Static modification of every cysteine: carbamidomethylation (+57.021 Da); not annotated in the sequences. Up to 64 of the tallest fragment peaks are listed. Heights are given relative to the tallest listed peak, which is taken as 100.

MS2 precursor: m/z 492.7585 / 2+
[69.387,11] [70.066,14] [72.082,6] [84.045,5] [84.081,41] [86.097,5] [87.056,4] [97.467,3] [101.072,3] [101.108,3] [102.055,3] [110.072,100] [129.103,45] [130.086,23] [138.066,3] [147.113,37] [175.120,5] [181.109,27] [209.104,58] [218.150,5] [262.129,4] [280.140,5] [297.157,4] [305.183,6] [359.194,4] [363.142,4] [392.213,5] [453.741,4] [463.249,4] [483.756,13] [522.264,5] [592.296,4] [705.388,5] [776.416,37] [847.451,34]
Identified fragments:
mz,ion
84.045,Imm-E-H2O
84.081,Imm-K-NH3
86.097,Imm-L/I
101.108,Imm-K
102.055,Imm-E
110.072,Imm-H
129.103,y(1)-H2O
130.086,y(1)-NH3
147.113,y(1)
181.109,a(2)
209.104,b(2)
218.150,y(2)
262.129,b(3)-H2O
280.140,b(3)
297.157,b(6)++
305.183,y(3)
392.213,y(4)
463.249,y(5)
483.756,precursor-H2O++
522.264,b(5)
592.296,y(6)
705.388,y(7)
776.416,y(8)
847.451,y(9)
Top candidate: HAAIEASSAK, 0.99
Modified residues: none
Theoretical neutral mass: 983.5036 Da
Precursor mass error: -1.2 ppm
Explained intensity: 89%
Bonds covered: 9 of 9
Neutral mass: 983.502 Da
Order not fixed by the main ion series: none

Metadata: Species sampled: Methylocystis hydrogenophila. Conditions of this sample: strain: SC2; material: cells. Proteins were proteolysed with trypsin. The instrument in this experiment was Q Exactive.